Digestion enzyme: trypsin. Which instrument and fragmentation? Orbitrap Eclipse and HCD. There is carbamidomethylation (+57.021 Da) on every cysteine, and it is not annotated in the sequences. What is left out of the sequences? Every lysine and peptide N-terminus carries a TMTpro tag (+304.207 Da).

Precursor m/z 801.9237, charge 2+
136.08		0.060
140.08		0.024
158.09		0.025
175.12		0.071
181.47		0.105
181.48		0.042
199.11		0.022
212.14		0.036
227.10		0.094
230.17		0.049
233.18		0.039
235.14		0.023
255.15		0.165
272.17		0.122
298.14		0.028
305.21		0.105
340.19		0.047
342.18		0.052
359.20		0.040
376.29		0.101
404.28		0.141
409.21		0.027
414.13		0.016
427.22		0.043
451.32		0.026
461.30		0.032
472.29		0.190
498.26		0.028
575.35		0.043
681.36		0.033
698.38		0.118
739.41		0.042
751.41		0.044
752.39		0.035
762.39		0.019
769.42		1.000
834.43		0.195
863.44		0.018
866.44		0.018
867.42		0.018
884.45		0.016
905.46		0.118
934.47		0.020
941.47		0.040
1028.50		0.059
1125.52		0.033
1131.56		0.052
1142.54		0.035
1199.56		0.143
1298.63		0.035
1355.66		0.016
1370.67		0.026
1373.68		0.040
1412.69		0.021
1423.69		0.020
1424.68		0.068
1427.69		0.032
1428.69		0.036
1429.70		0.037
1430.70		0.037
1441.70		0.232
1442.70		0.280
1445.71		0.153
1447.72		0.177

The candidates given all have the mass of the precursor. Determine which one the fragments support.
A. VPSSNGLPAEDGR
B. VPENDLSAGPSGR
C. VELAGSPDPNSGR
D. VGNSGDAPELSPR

Answer: D

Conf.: firm
Matched peaks: {"769.42": "y7", "834.43": "b6", "472.29": "y4", "255.15": "y2-NH3", "1199.56": "y12", "404.28": "b1", "272.17": "y2", "698.38": "y6", "905.46": "b7", "305.21": "intact tag", "376.29": "a1", "227.10": "PE internal", "175.12": "y1", "1028.50": "y10", "1131.56": "b9", "342.18": "y3-NH3", "340.19": "PEL internal", "751.41": "y7-H2O", "427.22": "PELS internal", "575.35": "b3", "941.47": "y9", "359.20": "y3", "752.39": "y7-NH3", "1142.54": "y11", "1125.52": "y11-NH3", "681.36": "y6-NH3", "461.30": "b2", "298.14": "APE internal", "158.09": "y1-NH3", "199.11": "PE-CO internal", "867.42": "y8-NH3", "866.44": "y8-H2O", "884.45": "y8"}